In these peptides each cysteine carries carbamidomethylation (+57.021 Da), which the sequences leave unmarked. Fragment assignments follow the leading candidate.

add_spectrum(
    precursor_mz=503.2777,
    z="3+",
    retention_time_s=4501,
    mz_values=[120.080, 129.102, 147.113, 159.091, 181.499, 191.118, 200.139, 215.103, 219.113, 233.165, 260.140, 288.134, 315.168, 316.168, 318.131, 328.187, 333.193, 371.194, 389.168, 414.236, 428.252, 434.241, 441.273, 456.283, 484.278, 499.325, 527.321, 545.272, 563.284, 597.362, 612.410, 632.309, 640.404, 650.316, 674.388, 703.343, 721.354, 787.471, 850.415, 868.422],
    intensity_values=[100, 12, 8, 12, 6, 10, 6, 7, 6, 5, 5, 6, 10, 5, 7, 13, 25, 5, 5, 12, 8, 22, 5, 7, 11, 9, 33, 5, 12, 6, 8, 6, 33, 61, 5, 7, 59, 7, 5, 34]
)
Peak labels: [(147.113, "y1"), (333.193, "y2"), (434.241, "y3"), (563.284, "y4"), (650.316, "y5"), (721.354, "y6"), (868.422, "y7"), (200.139, "b2"), (315.168, "b3"), (414.236, "b4"), (527.321, "b5"), (640.404, "b6"), (787.471, "b7"), (129.102, "y1-H2O"), (316.168, "y2-NH3"), (545.272, "y4-H2O"), (632.309, "y5-H2O"), (703.343, "y6-H2O"), (850.415, "y7-H2O"), (499.325, "a5"), (612.410, "a6"), (191.118, "internal-FA-CO"), (215.103, "internal-DV"), (219.113, "internal-FA"), (260.140, "internal-TW-CO"), (288.134, "internal-TW"), (318.131, "internal-SET"), (328.187, "internal-DVL"), (389.168, "internal-ASET"), (441.273, "internal-DVLL"), (456.283, "internal-KDVL"), (120.080, "immonium F"), (159.091, "immonium W")]
Ranked matches: {"AKDVLLFASETWK": "high"}
Mods: none; Intensity explained: 93%; Bond coverage: 11 of 12; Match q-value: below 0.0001; Observed mass: 1506.811 Da; Order not shown by the fragments: A1-K2

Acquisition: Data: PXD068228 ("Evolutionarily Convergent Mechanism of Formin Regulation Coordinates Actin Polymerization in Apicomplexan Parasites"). Organism: Toxoplasma gondii ME49. The sample: strain: ME49; extract: in-gel tryptic digest. Enzymatic digestion was performed using trypsin. Acquisition instrument: Orbitrap Eclipse.